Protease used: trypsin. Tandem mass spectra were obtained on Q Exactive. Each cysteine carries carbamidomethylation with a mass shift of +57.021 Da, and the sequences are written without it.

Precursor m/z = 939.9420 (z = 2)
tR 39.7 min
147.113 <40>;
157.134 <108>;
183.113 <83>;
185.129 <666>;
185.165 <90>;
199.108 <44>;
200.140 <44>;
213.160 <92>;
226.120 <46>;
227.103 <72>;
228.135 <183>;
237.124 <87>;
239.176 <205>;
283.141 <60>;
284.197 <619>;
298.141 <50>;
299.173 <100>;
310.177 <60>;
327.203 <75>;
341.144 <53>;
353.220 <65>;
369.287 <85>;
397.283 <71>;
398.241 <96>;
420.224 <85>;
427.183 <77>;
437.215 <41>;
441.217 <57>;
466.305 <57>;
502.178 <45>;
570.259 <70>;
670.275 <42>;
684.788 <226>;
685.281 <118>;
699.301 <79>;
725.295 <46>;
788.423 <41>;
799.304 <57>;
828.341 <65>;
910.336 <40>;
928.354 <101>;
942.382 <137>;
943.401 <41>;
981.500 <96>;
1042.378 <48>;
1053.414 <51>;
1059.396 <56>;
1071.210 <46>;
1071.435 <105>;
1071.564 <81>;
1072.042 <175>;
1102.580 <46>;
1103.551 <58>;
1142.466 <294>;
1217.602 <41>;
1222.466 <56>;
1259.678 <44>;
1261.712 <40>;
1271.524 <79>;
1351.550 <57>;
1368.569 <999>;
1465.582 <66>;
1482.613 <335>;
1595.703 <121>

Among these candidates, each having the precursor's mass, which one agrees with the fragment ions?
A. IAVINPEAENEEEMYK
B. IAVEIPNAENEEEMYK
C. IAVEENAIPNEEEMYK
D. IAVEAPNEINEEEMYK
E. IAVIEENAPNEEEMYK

IAVINPEAENEEEMYK, choice A. Count of matched b and y ions: 17 for A, 12 for B, 10 for C, 10 for D and 12 for E.

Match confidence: 99%
Fragment ions:
y1	147.113
y2	310.177
y3	441.217
y4	570.259
y5	699.301
y6	828.341
y7	942.382
y8	1071.435
y9	1142.466
y10	1271.524
y11	1368.569
y11^2+	684.788
y12	1482.613
y13	1595.703
b2	185.129
b3	284.197
b4	397.283
y8-H2O	1053.414
y11-NH3	1351.550
y12-NH3	1465.582
a2	157.134
a4	369.287
internal VI-CO	185.165
internal PE-CO	199.108
internal IN-CO	200.140
internal VI	213.160
internal PE	227.103
internal IN	228.135
internal PEA	298.141
internal VIN	327.203
internal NPE	341.144
internal AVIN	398.241
internal PEAE	427.183
internal ENEE	502.178